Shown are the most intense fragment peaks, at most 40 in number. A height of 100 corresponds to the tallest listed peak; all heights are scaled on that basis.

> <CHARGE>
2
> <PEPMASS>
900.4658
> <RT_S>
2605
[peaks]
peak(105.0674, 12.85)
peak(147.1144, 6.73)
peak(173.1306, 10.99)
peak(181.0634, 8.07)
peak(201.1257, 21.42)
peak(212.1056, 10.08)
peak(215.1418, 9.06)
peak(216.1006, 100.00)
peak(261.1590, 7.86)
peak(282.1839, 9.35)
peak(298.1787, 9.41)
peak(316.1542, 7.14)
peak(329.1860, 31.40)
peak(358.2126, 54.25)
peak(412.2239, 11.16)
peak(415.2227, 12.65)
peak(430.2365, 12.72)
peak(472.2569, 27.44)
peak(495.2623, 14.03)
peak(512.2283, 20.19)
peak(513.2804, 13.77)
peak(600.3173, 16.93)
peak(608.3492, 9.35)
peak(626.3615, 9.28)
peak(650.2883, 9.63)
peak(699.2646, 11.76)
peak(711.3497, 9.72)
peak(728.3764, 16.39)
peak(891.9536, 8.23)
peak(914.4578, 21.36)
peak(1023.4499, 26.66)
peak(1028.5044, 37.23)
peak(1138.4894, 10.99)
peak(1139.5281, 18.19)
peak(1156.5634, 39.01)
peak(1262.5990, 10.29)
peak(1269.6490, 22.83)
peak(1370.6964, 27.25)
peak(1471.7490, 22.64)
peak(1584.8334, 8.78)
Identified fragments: 216.1006 [b2], 358.2126 [y3], 1156.5634 [y9], 1028.5044 [y8], 329.1860 [b3], 472.2569 [y4], 1370.6964 [y11], 1269.6490 [y10], 1471.7490 [y12], 914.4578 [y7], 1139.5281 [y9-NH3], 600.3173 [y5], 728.3764 [y6], 430.2365 [b4], 412.2239 [b4-H2O], 212.1056 [int NP], 711.3497 [y6-NH3], 626.3615 [b6-H2O], 215.1418 [int LT], 1584.8334 [y13], 891.9536 [parent-NH3 2+], 261.1590 [y2], 147.1144 [y1]
Top hit: SQLTTLQNWQQNPNK 0.99
Molecular formula: C77H122N24O26
Monoisotopic mass: 1798.8962 Da
Explained intensity: 71%
Cleavages seen: 13 of 14
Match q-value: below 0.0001
From protein: Orotate phosphoribosyltransferase (pyrE, A0ABS7V3U6)
Protein positions: 193-207
Organism: Leuconostoc gelidum
Residues the ladder does not order: S1-Q2

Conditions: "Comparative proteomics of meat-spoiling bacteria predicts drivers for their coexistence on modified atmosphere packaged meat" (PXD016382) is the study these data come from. Sample details: material: bacterial cells; medium: meat simulation medium; time: exponential growth phase. The protease here was trypsin. How were the spectra acquired? On Q Exactive HF-X, using HCD.